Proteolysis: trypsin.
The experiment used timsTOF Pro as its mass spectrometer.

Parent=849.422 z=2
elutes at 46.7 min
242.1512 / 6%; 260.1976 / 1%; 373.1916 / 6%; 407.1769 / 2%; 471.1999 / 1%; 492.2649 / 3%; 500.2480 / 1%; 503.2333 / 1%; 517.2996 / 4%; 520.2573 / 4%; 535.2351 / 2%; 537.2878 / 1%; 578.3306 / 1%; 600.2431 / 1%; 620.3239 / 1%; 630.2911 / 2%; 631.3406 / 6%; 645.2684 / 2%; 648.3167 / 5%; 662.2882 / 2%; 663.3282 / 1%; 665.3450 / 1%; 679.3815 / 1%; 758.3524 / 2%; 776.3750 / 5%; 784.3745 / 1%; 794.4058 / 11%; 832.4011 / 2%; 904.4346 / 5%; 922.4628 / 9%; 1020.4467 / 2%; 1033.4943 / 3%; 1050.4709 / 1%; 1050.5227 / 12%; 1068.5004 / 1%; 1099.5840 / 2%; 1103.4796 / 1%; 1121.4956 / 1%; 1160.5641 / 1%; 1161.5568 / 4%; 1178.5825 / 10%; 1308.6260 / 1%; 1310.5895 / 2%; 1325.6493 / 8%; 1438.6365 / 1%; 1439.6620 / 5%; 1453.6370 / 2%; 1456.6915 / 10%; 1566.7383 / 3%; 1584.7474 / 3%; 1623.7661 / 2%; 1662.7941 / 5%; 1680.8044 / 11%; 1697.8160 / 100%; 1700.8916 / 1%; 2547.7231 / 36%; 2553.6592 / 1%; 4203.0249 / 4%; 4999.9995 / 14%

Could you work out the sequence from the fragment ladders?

Precursor m/z 849.422, charge 2+, neutral mass 1696.829 Da.

Here is the y series, read from the C-terminus and starting from water plus a proton (19.018):
y2 260.1976: +241.1798 = a gap that may be K + L/I (this step gives no order)
y4 517.2996: +257.1020 = a gap that may be A + W, or C(+57.02) + P, or E + Q (this step gives no order)
y5 631.3406: +114.0410 = N
y6 794.4058: +163.0652 = Y
y7 922.4628: +128.0570 = Q
y8 1050.5227: +128.0599 = Q
y9 1178.5825: +128.0598 = Q
y10 1325.6493: +147.0668 = F
y11 1456.6915: +131.0422 = M
y12 1584.7474: +128.0559 = Q
MH+ - last y ion: 113.09 = L/I

b series | from N-terminus | start H+ (1.007):
b2 242.1512: +241.1439 = a gap that may be L/I + Q (this step gives no order)
b3 373.1916: +131.0404 = M
b4 520.2573: +147.0657 = F
b5 648.3167: +128.0594 = Q
b6 776.3750: +128.0583 = Q
b7 904.4346: +128.0596 = Q
b 1310.5895: +406.1549 = residues not identified by this step
b 1438.6365: +128.0470 = Q
Difference between MH+ less water and the last b ion: 241.19 = a gap that may be K + L/I (this step gives no order)

b 1310.5895 plus y 517.2996 differs from the neutral mass plus two protons by 129.05 = E

These singly charged ions give only part of the sequence: LQMFQQQYNEQ<241.1798>. I and L are not distinguished.

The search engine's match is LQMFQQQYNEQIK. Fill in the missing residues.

241.1798 = IK (calculated 241.179)
Peptide mass: 1696.824 Da (calculated).

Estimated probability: 99%
Ion assignments: 242.1512 b2 | 260.1976 y2 | 373.1916 b3 | 407.1769 int(QMF) | 492.2649 a4 | 503.2333 b4-NH3 | 517.2996 y4 | 520.2573 b4 | 535.2351 int(QMFQ) | 620.3239 a5 | 631.3406 y5 | 648.3167 b5 | 663.3282 y10^2 | 776.3750 b6 | 794.4058 y6 | 904.4346 b7 | 922.4628 y7 | 1033.4943 y8-NH3 | 1050.4709 b8-NH3 | 1050.5227 y8 | 1160.5641 y9-H2O | 1161.5568 y9-NH3 | 1178.5825 y9 | 1308.6260 y10-NH3 | 1310.5895 b10 | 1325.6493 y10 | 1438.6365 b11 | 1439.6620 y11-NH3 | 1456.6915 y11 | 1566.7383 y12-H2O | 1584.7474 y12
Probable second peptide in the scan: HGFEEGTYVTFQGVK [z=2] - 471.1999 b4 | 578.3306 y5 | 600.2431 b5 | 679.3815 y6 | 1020.4467 b9 | 1099.5840 y10 | 1121.4956 b10 | 1453.6370 b13